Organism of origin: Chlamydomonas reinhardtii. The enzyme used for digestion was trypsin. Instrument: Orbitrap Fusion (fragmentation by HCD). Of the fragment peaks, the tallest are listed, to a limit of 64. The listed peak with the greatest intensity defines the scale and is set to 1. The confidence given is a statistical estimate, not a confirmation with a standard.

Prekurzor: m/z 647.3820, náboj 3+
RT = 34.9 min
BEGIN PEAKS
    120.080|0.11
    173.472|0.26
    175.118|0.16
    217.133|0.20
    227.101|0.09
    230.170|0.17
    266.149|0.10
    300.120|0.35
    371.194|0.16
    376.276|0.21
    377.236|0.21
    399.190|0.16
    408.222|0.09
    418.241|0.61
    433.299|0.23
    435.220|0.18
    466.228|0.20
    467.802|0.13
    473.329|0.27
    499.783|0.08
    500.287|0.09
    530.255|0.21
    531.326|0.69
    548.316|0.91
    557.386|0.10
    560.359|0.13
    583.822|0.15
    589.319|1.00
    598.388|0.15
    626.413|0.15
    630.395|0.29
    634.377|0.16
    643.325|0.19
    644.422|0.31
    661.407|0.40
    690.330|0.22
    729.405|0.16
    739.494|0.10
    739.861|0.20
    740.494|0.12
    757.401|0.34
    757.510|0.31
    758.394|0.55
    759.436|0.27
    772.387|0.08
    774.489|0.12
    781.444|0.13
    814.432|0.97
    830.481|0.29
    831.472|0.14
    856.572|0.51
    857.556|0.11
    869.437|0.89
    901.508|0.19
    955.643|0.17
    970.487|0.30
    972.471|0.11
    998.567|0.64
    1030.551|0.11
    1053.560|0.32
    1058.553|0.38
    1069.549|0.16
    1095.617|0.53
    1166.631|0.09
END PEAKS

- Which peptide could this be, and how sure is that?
  [+229.1629]-LYQFTGNLLLDGK[+229.1629]
Est. probability: 99%
Next best: n/a

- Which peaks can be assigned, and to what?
  120.080 is F immonium, 230.170 is whole tag, 266.149 is y3-NH3^2, 376.276 is y1, 433.299 is y2, 548.316 is y3, 634.377 is b3, 661.407 is y4, 774.489 is y5, 781.444 is b4, 1053.560 is b7, 1166.631 is b8

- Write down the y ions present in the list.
  y1, y2, y3, y4 and y5.

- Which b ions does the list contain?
  b3, b4, b7 and b8.

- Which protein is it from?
  Phospholipid-transporting ATPase (CHLRE_12g536000v5, A0A2K3D560), residues 218 to 230.

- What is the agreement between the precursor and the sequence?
  The theoretical m/z is 647.3801, which gives an error of +2.9 ppm.